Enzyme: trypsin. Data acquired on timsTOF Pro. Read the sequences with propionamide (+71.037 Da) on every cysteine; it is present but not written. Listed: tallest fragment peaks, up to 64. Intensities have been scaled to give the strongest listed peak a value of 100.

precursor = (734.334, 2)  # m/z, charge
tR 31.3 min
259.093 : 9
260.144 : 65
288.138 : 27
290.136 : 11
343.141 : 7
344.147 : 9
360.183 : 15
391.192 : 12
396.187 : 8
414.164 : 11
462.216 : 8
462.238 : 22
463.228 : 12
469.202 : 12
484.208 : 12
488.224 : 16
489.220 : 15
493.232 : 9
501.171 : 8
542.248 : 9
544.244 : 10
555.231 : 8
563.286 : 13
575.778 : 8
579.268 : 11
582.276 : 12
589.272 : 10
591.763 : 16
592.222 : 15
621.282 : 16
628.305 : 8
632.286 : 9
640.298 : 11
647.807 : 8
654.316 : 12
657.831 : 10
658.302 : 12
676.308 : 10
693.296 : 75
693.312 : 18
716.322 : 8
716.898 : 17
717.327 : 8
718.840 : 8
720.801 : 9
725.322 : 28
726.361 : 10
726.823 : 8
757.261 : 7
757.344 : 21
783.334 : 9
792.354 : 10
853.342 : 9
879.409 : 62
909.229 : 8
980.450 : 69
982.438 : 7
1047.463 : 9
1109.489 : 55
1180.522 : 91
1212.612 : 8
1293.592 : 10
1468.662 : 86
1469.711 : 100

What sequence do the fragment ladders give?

The precursor ion (m/z 734.334, charge 2+) has a neutral mass of 1466.653 Da.

y-ion series, C-terminus onward, starting at 19.018 (water plus a proton):
y ion 391.192: +372.174 = maybe W + W
y ion 462.238: +71.046 = A
y ion 693.296: +231.058 = possibly C(+71.04) + G (order not shown)
y ion 792.354: +99.058 = V
y ion 980.450: +188.096 = possibly S + T (order not shown)
y ion 1109.489: +129.039 = E
y ion 1180.522: +71.033 = A
y ion 1293.592: +113.070 = L/I
Step from the final y ion to the whole peptide (MH+): 174.07 = C(+71.04)

b series read N-terminus first; origin at a proton (1.007):
b2 288.138: +287.131 = possibly C(+71.04) + L/I, or M + R, or T + W (order not shown)
b4 488.224: +200.086 = possibly A + E (order not shown)
b5 589.272: +101.048 = T
b6 676.308: +87.036 = S

These steps get as far as CLAETSV[231.058 Da]A[372.174 Da], leaving the gaps open. L = Leu or Ile.

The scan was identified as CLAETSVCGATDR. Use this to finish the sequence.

Gap 231.058 -> C(pam)G (231.068)
Gap 372.174 -> TDR (372.176)
Peptide mass: 1466.649 Da (calculated).

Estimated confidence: very high, 99%
Fragment matches: 260.144 is a2; 288.138 is b2; 391.192 is y3; 462.238 is y4; 488.224 is b4; 589.272 is b5; 676.308 is b6; 693.296 is y6; 725.322 is parent-H2O^2; 757.344 is b7-H2O; 792.354 is y7; 879.409 is y8; 980.450 is y9; 1109.489 is y10; 1180.522 is y11; 1293.592 is y12